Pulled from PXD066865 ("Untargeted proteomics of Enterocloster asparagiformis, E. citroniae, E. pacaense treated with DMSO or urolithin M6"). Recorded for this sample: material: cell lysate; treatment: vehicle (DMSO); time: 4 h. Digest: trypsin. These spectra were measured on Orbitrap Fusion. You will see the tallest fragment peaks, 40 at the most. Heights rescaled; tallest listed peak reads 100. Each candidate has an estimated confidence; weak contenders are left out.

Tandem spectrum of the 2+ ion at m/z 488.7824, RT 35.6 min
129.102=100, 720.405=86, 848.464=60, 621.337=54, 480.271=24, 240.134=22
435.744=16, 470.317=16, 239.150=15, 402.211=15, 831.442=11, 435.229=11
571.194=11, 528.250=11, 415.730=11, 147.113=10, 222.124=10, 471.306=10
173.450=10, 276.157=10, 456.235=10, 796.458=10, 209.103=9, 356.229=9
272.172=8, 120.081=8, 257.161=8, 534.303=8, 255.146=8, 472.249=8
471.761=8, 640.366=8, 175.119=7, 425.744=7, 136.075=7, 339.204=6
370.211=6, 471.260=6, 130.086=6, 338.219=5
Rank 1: KQVSVYPR
Probability correct: 0.99
Also possible: -
PTMs: none | Calculated mass: 975.5502 Da | Matched intensity: 53% | Bonds covered: 6 of 7 | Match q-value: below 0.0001 | Observed mass: 975.550 Da
Fragment annotation: 720.405 y6; 848.464 y7; 621.337 y5; 480.271 prec-NH3^2+; 240.134 b2-NH3; 239.150 b2-H2O; 831.442 y7-NH3; 415.730 y7-H2O^2+; 356.229 b3; 272.172 y2; 257.161 b2; 534.303 y4; 255.146 y2-NH3; 175.119 y1; 136.075 Imm-Y; 339.204 b3-NH3; 338.219 b3-H2O